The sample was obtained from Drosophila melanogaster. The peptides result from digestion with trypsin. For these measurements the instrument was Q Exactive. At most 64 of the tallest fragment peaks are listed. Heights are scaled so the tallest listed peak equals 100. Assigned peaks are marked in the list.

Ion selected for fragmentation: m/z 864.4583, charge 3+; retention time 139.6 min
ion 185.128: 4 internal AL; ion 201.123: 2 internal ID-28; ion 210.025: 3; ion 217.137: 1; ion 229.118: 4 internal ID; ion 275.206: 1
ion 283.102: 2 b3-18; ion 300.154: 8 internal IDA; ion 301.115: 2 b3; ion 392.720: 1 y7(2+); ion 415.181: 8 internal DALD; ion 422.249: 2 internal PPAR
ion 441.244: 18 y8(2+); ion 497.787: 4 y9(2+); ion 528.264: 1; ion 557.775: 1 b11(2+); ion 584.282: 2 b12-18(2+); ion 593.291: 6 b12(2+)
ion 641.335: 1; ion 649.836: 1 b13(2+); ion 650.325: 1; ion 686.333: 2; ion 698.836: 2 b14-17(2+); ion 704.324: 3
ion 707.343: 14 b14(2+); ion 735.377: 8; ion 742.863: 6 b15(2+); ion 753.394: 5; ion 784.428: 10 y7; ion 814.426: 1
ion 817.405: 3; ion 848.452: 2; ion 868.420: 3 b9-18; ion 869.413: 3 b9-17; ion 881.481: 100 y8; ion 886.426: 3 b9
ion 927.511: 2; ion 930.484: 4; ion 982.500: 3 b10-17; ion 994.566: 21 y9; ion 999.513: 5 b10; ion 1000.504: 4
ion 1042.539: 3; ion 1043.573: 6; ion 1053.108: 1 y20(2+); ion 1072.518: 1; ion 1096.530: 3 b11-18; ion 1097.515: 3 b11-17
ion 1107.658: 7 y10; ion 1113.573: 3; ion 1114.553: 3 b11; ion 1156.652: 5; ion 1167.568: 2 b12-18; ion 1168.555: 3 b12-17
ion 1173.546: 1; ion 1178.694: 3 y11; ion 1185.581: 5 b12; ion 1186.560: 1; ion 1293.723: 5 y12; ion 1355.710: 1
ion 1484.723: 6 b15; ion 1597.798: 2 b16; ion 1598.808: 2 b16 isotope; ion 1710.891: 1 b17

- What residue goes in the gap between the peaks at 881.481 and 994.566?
  The residue matching the gap of 113.085 is leucine or isoleucine (L/I), residue mass 113.084.

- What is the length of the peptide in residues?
  Residues: 25.

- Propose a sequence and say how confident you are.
  EGNADGKTLIDALDAILPPARPTDK
How sure: almost certain, 99%

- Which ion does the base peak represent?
  The signal at m/z 881.481 corresponds to y8, namely the last 8 residues (PPARPTDK), charge 1+.

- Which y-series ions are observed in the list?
  y7, y8, y9, y10, y11, y12 and y20.

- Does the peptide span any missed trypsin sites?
  1 (after K7).